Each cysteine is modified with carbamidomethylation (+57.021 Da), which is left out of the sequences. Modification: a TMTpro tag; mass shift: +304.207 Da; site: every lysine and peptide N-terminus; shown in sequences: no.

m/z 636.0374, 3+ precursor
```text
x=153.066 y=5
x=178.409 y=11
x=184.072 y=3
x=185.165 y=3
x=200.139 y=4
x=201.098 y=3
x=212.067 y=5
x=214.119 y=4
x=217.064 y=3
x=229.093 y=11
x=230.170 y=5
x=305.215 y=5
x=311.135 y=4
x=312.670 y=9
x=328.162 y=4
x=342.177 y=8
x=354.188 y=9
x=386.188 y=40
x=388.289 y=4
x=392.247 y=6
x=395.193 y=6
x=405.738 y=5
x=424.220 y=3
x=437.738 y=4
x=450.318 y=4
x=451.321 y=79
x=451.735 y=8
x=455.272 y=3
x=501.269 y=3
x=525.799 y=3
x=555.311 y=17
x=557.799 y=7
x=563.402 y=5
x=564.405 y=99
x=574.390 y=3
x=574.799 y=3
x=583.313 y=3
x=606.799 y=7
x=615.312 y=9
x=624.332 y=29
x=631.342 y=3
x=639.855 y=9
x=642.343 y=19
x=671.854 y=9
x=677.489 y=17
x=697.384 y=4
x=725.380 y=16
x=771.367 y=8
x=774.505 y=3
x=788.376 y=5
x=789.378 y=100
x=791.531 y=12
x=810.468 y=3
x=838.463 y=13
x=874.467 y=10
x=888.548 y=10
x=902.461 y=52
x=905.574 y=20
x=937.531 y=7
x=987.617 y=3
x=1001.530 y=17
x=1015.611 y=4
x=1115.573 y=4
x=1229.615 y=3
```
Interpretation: SYSM(ox)IVNNLLK [confident, 99%]
Calculated mass: 1905.0891 Da
Share of listed intensity explained: 73%
Bond coverage: 10 of 10
Protein: Calcyclin-binding protein (CACYBP, Q9HB71)
Residues: 124-134
Organism: Homo sapiens
Measured neutral mass: 1905.090 Da
Residues the ladder does not order: none
What each peak is: 789.378 [b(4)], 564.405 [y(2)], 451.321 [y(1)], 902.461 [b(5)], 624.332 [b(3)-H2O], 905.574 [y(5)], 642.343 [b(3)], 555.311 [b(2)], 677.489 [y(3)], 1001.530 [b(6)], 725.380 [b(4)-CH4SO], 838.463 [b(5)-CH4SO], 791.531 [y(4)], 229.093 [internal NN], 888.548 [y(5)-NH3], 874.467 [a(5)], 771.367 [b(4)-H2O], 342.177 [internal NNL], 937.531 [b(6)-CH4SO], 392.247 [b(1)], 305.215 [tag ion], 328.162 [internal VNN], 1115.573 [b(7)], 214.119 [internal VN], 774.505 [y(4)-NH3], 1229.615 [b(8)], 987.617 [y(6)-NH3], 201.098 [internal NN-CO]

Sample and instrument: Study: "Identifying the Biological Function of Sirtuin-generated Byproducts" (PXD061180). The material is from Homo sapiens. Recorded for this sample: strain: HCT116; material: cell lysate; extract: soluble fraction after 48-58 °C heat gradient; multiplexed treatments: water control, O-acetyl-ADP-ribose, ADP-ribose, nicotinamide, NAD, AMP (1 mM each). Digestion of the proteins employed trypsin. The instrument in this experiment was Orbitrap Fusion Lumos; ions were fragmented by HCD.